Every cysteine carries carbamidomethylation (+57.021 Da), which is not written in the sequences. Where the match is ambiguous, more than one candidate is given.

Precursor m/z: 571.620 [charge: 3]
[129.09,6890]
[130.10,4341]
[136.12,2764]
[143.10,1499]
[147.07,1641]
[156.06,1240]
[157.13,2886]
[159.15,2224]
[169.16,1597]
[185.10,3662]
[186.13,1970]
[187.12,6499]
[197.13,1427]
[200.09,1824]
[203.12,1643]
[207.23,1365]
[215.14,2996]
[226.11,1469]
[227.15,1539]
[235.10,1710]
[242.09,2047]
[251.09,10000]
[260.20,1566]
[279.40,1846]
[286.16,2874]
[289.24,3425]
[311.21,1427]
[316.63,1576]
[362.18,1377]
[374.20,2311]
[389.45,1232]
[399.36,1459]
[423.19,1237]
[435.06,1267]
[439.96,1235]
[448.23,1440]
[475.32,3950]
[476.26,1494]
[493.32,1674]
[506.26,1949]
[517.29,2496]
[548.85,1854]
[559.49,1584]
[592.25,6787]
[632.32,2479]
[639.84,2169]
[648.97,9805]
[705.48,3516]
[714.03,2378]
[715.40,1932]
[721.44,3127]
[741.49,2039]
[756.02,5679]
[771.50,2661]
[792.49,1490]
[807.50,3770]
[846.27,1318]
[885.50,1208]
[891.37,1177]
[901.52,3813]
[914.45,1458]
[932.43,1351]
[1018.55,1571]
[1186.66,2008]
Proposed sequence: TTTIISFSDDETARR (secure)
Theoretical neutral mass: 1711.8377 Da
Intensity explained: 27%
Precursor neutral mass: 1711.838 Da
Stretches of unproven order: S8-D10, E11-R15
Peaks accounted for:
- y1-H2O, 157.13
- b2-H2O, 185.10
- b2, 203.12
- b3-H2O, 286.16
- y8++, 475.32
- y9++, 548.85
- y10++, 592.25
- y5, 632.32
- y11++, 648.97
- y12++, 705.48
- y13++, 756.02

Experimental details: The sample comes from Mycolicibacterium smegmatis. Sample conditions: material: whole cells; medium: Middlebrook 7H9; time: mid-exponential phase (OD600 0.8); genotype: wild type. The enzyme used for digestion was trypsin. What were the spectra measured on? Orbitrap Fusion. Fragment tolerance: 0.5 m/z.